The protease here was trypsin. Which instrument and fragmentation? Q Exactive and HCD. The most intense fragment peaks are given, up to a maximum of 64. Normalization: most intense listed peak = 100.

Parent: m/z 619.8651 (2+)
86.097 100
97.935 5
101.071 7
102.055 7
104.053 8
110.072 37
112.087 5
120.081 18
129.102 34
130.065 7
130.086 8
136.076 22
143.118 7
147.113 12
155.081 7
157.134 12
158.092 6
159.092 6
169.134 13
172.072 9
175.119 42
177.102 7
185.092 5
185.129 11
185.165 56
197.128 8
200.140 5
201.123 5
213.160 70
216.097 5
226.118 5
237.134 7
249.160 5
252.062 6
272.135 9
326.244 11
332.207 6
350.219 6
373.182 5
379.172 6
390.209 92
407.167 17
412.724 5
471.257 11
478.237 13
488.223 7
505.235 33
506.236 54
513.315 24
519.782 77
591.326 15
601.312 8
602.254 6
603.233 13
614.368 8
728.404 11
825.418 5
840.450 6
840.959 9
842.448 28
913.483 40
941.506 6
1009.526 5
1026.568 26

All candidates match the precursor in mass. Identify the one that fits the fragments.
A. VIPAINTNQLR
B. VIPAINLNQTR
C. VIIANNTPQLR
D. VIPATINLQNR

C, that is, VIIANNTPQLR. Matches (b and y ions) = 3 for A, 3 for B, 8 for C and 3 for D.

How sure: very high
Interpreted peaks: {"Imm-L/I": 86.097, "Imm-Q": 101.071, "Imm-R-NH3": 112.087, "y1-NH3": 158.092, "y1": 175.119, "a2": 185.165, "b2": 213.160, "b3": 326.244, "y7-H2O^2+": 412.724, "y4": 513.315, "y6": 728.404, "y7-NH3": 825.418, "y7": 842.448, "y8": 913.483, "y9": 1026.568}